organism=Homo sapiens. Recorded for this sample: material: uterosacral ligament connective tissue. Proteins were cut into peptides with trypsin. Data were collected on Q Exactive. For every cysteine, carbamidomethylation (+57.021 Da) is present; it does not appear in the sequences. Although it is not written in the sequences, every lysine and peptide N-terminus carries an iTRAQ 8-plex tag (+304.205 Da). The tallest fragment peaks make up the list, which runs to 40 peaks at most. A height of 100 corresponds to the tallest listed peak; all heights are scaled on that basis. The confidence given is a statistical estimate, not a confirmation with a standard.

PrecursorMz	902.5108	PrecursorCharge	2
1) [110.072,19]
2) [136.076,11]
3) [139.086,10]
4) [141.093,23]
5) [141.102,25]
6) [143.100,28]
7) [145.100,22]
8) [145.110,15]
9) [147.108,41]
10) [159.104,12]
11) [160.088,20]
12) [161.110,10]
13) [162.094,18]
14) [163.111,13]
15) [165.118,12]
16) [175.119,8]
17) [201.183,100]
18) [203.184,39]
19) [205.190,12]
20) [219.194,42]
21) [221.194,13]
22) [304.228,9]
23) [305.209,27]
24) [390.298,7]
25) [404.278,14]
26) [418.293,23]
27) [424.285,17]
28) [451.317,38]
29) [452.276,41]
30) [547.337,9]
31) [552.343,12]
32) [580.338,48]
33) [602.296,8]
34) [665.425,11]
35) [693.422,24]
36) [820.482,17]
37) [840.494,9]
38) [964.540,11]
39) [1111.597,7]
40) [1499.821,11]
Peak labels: 451.317 (y1 +K) | 820.482 (y5) | 964.540 (y7 +GS) | 1111.597 (y8 +F) | 452.276 (b1 +F) | 580.338 (b2 +Q) | 693.422 (b3 +L) | 840.494 (b4 +F) | 424.285 (a1) | 552.343 (a2) | 665.425 (a3)
Peptide matches:
1. FQLFGSPSGQK (99%)
PTMs: only the fixed ones; Monoisotopic mass: 1803.0140 Da; Bond coverage: 6 of 10; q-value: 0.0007; Protein: Lactotransferrin (LTF, P02788); Species: Homo sapiens